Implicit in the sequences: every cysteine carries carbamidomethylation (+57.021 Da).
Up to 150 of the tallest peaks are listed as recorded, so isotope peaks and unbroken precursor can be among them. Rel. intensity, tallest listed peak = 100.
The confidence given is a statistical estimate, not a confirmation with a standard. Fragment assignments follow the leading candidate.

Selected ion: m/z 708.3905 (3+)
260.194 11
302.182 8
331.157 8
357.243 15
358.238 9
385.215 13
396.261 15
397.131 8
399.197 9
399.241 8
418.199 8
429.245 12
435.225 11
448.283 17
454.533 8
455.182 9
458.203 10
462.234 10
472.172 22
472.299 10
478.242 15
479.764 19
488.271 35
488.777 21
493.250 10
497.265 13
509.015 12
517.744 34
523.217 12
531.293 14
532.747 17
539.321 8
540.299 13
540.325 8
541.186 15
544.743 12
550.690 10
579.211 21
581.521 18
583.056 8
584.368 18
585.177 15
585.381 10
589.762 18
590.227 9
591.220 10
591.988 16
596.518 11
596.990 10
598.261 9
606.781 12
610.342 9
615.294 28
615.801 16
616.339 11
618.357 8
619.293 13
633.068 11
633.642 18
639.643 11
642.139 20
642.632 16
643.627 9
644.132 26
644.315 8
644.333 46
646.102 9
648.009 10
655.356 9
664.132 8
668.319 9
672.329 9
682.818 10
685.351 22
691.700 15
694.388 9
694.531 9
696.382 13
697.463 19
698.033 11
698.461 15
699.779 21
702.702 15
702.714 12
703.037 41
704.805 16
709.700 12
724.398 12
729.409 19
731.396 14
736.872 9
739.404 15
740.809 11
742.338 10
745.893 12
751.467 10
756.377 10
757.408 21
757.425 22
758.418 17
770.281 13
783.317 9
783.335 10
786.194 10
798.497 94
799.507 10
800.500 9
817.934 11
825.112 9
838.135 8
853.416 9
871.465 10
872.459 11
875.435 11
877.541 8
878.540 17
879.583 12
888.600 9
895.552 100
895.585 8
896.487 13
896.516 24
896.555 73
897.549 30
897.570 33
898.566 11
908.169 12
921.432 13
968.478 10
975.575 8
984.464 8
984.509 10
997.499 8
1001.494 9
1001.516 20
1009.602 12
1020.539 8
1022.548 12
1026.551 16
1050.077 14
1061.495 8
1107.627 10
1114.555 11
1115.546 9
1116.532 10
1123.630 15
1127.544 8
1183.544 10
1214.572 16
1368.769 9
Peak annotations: y2 = 260.194; y3 = 357.243; y5 = 584.368; y6 = 697.463; y7 = 798.497; y8 = 895.552; y8^2 = 448.283; y9 = 1009.602; y10 = 1123.630; b4 = 429.245; b6 = 644.333; b7 = 757.425; b8 = 871.465; b10 = 1114.555; y8-18 = 877.541; y8-17 = 878.540; y13-18^2 = 731.396; b7-18 = 739.404; a6 = 616.339; p-17^3 = 702.714; int. ENNP = 455.182; int. NENN = 472.172; int. PALTN = 497.265; y6 isotope = 698.461
Best match: FPALTNINENNPTLLNPIK [strong]
Mods: none | Elemental formula: C96H155N25O29 | Calculated mass: 2122.1423 Da | Mass error: +3.5 ppm | Matched intensity: 24% | Bond coverage: 12 of 18 | Neutral mass: 2122.150 Da | Order taken from the database: F1-L4, T5-N6, L15-N16, I18-K19

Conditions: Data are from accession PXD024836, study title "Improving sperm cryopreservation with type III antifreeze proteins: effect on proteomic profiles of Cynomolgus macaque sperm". Experimental condition: organism: Macaca fascicularis; material: sperm. Digestion of the proteins employed trypsin. Instrument | timsTOF Pro.